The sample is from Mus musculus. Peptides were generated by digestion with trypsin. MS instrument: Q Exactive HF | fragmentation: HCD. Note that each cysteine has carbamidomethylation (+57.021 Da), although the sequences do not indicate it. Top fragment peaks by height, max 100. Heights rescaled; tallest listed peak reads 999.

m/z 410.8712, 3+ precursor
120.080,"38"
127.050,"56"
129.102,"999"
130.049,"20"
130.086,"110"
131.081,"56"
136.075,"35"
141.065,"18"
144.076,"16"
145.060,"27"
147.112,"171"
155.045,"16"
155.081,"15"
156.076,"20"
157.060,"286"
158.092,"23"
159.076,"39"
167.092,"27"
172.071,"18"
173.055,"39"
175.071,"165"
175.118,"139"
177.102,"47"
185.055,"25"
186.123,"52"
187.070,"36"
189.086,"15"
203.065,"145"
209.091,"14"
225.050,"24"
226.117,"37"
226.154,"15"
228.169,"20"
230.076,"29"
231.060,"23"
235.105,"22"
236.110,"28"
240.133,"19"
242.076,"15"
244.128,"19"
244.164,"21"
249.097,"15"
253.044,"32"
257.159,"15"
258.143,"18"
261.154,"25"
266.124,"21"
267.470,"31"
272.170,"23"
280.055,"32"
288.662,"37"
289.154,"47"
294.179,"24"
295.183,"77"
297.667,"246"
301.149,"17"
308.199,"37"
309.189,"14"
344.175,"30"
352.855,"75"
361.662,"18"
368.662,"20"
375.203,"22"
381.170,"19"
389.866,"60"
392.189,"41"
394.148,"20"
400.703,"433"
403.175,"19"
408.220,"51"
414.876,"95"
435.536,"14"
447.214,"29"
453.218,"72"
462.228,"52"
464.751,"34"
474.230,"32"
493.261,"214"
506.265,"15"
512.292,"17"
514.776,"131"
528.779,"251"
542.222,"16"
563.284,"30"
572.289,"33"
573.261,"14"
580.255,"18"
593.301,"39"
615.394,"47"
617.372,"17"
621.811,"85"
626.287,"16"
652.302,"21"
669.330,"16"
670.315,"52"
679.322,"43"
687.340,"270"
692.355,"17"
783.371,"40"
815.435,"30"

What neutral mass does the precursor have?
Result 1229.592 Da; calc: (m/z − 1.00728) × 3.

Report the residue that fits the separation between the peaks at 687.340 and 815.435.
A gap of 128.095 fits lysine (K), residue mass 128.095.

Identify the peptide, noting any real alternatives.
SDGGVKPQSNNK - secure

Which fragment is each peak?
y1-18 (129.102) | y1-17 (130.086) | y2^2 (131.081) | y1 (147.112) | a2 (175.071) | b2-18 (185.055) | b2 (203.065) | DGG internal (230.076) | b3-18 (242.076) | y2-17 (244.128) | y2 (261.154) | y6^2 (344.175) | y7^2 (408.220) | y4 (462.228) | y10-17^2 (506.265) | y10^2 (514.776) | y11-18^2 (563.284) | y11^2 (572.289) | y5-17 (573.261) | y6-18 (669.330) | y6-17 (670.315) | y6 (687.340) | y7 (815.435)

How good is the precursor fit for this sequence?
The theoretical value, m/z 410.8740, yields a relative error of -6.7 ppm.

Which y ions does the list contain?
y1, y2, y4, y6, y7, y10 and y11.

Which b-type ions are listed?
b2.